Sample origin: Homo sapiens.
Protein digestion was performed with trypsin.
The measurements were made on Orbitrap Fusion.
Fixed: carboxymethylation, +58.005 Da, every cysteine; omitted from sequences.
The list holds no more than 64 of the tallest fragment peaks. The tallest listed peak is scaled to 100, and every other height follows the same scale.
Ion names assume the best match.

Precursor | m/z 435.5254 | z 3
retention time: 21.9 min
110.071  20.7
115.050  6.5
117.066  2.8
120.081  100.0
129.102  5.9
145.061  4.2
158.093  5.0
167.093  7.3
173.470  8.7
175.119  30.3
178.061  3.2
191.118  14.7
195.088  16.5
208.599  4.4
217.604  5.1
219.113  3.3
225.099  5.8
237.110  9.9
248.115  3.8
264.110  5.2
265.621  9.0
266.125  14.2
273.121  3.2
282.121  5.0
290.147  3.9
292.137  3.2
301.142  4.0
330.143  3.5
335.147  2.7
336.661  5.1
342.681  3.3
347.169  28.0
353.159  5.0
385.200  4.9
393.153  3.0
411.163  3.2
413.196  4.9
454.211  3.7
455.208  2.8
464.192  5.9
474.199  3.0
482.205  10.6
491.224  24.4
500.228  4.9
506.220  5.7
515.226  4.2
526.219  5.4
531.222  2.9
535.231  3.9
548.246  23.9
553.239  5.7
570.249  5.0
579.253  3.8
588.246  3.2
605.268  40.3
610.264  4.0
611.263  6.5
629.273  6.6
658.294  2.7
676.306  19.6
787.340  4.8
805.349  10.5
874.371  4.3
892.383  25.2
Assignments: [(175.119, "y1+ +R"), (290.147, "y2+ +D"), (347.169, "y3+ +G"), (217.604, "y4++ +S"), (491.224, "y5+ +G"), (548.246, "y6+ +G"), (605.268, "y7+ +G"), (676.306, "y8+ +A"), (805.349, "y9+ +E"), (892.383, "y10+ +S"), (515.226, "y11++ +H"), (579.253, "y13++ +AG"), (219.113, "b2+ +FA"), (413.196, "b4+ +GH"), (500.228, "b5+ +S"), (629.273, "b6+ +E"), (158.093, "y1-NH3+"), (273.121, "y2-NH3+"), (330.143, "y3-NH3+"), (208.599, "y4-H2O++"), (474.199, "y5-NH3+"), (237.110, "y5-H2O++"), (531.222, "y6-NH3+"), (265.621, "y6-H2O++"), (588.246, "y7-NH3+"), (658.294, "y8-H2O+"), (787.340, "y9-H2O+"), (874.371, "y10-H2O+"), (506.220, "y11-H2O++"), (570.249, "y13-H2O++"), (611.263, "b6-H2O+"), (191.118, "a2+"), (385.200, "a4+"), (115.050, "GG internal"), (117.066, "GS-CO internal"), (145.061, "GS internal"), (167.093, "GH-CO internal"), (195.088, "GH internal"), (225.099, "HS internal"), (264.110, "GHS-H2O internal"), (266.125, "AGH internal"), (282.121, "GHS internal"), (353.159, "AGHS internal"), (411.163, "GHSE internal"), (110.071, "imm H"), (120.081, "imm F")]
Top hit: FAGHSEAGGGSGDR, firm
Molecular formula: C52H77N19O21; Precursor error: +0.2 ppm; Share of listed intensity explained: 86%; Cleavages seen: 13 of 13; Precursor neutral mass: 1303.554 Da; Residues the ladder does not order: none